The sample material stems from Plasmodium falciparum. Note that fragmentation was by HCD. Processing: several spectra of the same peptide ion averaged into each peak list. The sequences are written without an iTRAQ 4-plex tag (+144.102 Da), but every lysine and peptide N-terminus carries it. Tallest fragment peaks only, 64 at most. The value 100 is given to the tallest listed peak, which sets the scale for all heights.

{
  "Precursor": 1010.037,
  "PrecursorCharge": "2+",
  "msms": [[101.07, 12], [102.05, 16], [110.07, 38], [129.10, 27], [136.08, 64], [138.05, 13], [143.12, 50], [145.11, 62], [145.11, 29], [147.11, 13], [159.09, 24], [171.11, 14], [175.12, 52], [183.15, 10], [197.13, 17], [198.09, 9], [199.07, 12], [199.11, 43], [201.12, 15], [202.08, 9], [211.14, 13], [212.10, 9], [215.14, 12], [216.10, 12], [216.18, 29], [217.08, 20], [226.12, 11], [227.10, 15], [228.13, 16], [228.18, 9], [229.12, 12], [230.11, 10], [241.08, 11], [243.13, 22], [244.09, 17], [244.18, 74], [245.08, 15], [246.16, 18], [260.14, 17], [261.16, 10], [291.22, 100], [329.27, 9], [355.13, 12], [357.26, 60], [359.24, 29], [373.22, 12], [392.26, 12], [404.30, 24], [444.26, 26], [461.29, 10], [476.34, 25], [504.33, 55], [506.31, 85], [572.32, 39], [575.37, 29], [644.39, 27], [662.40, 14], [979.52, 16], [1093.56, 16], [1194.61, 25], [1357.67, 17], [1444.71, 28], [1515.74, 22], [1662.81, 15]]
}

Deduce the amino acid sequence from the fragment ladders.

The precursor sits at m/z 1010.037 with charge 2+, so the neutral mass is 2018.059 Da.

y ions, from the C-terminus, starting at water plus a proton (19.018):
y1 175.12: +156.10 = R
y2 246.16: +71.04 = A
y3 359.24: +113.08 = L/I
y4 506.31: +147.07 = F
y? 979.52: +473.21 = a gap of unknown composition
y? 1093.56: +114.04 = N
y? 1194.61: +101.05 = T
y? 1357.67: +163.06 = Y
y? 1444.71: +87.04 = S
y? 1515.74: +71.03 = A
y? 1662.81: +147.07 = F
Gap between the last y ion and the whole peptide (MH+): 356.26 = a gap, perhaps L/I + V, after taking off the terminal +144.10

Here is the b series, read from the N-terminus and starting from a proton (1.007):
b1 244.18: +243.17 = V with the terminal +144.10
b2 357.26: +113.08 = L/I
b3 504.33: +147.07 = F
b4 575.37: +71.04 = A
b5 662.40: +87.03 = S

From these steps alone: VLFASYTN[gap 473.21]FLAR. L = Leu or Ile.

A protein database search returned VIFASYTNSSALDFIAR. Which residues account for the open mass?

SSALD accounts for the 473.21 gap (calc. 473.212).
The peptide's calculated mass is 2018.059 Da.

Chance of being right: 0.99
Interpreted peaks: 136.08 -> Y immonium, 145.11 -> tag ion, 175.12 -> y1, 198.09 -> internal-TN-H2O, 201.12 -> internal-LD-CO, 202.08 -> internal-NS, 216.10 -> internal-TN, 216.18 -> a1, 229.12 -> internal-LD, 244.18 -> b1, 246.16 -> y2, 261.16 -> internal-IF, 329.27 -> a2, 357.26 -> b2, 359.24 -> y3, 476.34 -> a3, 504.33 -> b3, 506.31 -> y4, 575.37 -> b4, 644.39 -> b5-H2O, 662.40 -> b5, 979.52 -> y9, 1093.56 -> y10, 1194.61 -> y11, 1357.67 -> y12, 1444.71 -> y13, 1515.74 -> y14, 1662.81 -> y15